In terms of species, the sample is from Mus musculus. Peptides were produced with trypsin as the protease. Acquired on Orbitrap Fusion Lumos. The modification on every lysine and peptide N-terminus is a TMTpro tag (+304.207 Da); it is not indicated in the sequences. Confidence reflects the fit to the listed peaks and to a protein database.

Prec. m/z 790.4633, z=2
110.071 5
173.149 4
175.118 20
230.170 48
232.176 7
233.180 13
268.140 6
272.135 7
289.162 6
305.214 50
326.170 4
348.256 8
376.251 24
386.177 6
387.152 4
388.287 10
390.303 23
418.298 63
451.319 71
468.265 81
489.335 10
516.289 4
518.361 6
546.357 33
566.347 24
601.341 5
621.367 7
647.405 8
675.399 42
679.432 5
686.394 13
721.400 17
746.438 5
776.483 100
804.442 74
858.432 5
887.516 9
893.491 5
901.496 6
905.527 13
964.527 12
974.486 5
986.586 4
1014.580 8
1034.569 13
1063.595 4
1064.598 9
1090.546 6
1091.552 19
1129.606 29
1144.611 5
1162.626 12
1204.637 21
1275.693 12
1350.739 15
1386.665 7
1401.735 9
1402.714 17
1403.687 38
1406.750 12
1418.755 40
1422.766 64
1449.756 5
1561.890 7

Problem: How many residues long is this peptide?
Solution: Peptide length = 8 residues.

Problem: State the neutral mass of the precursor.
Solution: With 1.00728 as the proton mass, (m/z − 1.00728) × 2 = 1578.912 Da.

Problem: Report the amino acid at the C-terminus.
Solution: Lysine, written K.

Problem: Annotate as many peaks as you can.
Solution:
- y1, 451.319
- y2, 566.347
- y3, 679.432
- y4, 776.483
- y5, 905.527
- y6, 1034.569
- y7, 1162.626
- b1, 418.298
- b2, 546.357
- b3, 675.399
- b4, 804.442
- b5, 901.496
- b6, 1014.580
- b7, 1129.606
- y5-H2O, 887.516
- y7-H2O, 1144.611
- a1, 390.303
- a2, 518.361
- a3, 647.405
- a6, 986.586
- internal PLD, 326.170
- internal QEE, 387.152
- cleaved tag, 305.214

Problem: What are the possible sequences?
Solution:
1. LQEEPLDK [high]

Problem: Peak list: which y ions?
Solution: y1, y2, y3, y4, y5, y6 and y7.

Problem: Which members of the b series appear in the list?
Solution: b1, b2, b3, b4, b5, b6 and b7.

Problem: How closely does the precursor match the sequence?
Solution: The theoretical m/z is 790.4630, which gives an error of +0.4 ppm.

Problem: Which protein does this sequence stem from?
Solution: Laminin subunit alpha-5 (Lama5, Q61001), residues 1394 to 1401.